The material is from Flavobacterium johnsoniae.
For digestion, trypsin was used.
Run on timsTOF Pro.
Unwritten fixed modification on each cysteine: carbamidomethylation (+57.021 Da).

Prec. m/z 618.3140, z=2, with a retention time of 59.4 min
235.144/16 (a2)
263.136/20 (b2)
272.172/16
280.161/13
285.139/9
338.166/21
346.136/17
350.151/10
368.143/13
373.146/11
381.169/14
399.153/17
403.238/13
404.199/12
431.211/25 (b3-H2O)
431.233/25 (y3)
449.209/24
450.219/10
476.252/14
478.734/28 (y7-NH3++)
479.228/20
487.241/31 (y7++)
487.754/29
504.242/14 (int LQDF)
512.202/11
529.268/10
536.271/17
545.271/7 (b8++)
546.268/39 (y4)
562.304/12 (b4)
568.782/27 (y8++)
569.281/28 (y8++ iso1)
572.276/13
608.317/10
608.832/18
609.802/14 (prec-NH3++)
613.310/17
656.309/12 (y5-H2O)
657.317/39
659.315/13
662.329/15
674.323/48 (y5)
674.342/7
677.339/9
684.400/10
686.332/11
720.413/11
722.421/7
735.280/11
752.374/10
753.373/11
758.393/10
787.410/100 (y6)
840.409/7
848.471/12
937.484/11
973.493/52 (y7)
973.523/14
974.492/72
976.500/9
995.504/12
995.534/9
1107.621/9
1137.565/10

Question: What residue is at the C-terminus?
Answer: Lysine, written K.

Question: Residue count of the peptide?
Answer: It has 9 residues.

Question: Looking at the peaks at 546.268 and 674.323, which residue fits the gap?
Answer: Gap: 128.055 | Match: glutamine (Q) | Residue mass: 128.059

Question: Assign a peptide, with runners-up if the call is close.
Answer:
1) VYWLQDFHK | confident

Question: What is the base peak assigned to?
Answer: It is y6 at m/z 787.410: the last 6 residues (LQDFHK), charge 1+.

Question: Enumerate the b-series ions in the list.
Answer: b2, b4 and b8.

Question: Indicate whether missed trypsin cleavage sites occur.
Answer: None.

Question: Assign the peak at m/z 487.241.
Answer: The m/z 487.241 peak is y7++, meaning the last 7 residues (WLQDFHK), charge 2+.